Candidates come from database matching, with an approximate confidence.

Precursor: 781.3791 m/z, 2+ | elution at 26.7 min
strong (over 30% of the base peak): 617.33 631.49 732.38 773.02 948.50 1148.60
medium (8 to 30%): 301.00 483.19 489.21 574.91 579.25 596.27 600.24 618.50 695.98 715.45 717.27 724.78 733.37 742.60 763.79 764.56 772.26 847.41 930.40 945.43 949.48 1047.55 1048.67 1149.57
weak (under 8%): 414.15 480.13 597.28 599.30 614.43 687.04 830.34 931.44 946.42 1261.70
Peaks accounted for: 301.00: b3 | 414.15: b4 | 489.21: y4 | 574.91: y10(2+) | 596.27: b6-18 | 599.30: y5-18 | 600.24: y5-17 | 614.43: b6 | 617.33: y5 | 618.50: y5 13C | 631.49: y11(2+) | 687.04: y12-18(2+) | 695.98: y12(2+) | 715.45: b7 | 732.38: y6 | 733.37: y6 13C | 772.26: precursor-18(2+) | 847.41: y7 | 930.40: y8-18 | 945.43: b9 | 946.42: b9 13C | 948.50: y8 | 949.48: y8 13C | 1047.55: y9 | 1048.67: y9 13C | 1148.60: y10 | 1149.57: y10 13C | 1261.70: y11
Rank 1: NGEITVTDDQGREK
Confidence: 0.99
Modified residues: none; Calculated monoisotopic mass: 1560.7380 Da; Cleavages seen: 9 of 13; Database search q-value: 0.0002; From protein: DNA-directed RNA polymerase subunit beta' (rpoC, A0A1E7YXM4); Residues: 967-980; Order not shown by the fragments: N1-G2, G11-K14

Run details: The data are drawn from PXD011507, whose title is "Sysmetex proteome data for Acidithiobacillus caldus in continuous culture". Source organism: Acidithiobacillus caldus. Proteins were proteolysed with trypsin. Instrument = LTQ Orbitrap Elite; fragmentation = CID. Fragments were measured at unit resolution, so match them within 0.5 m/z.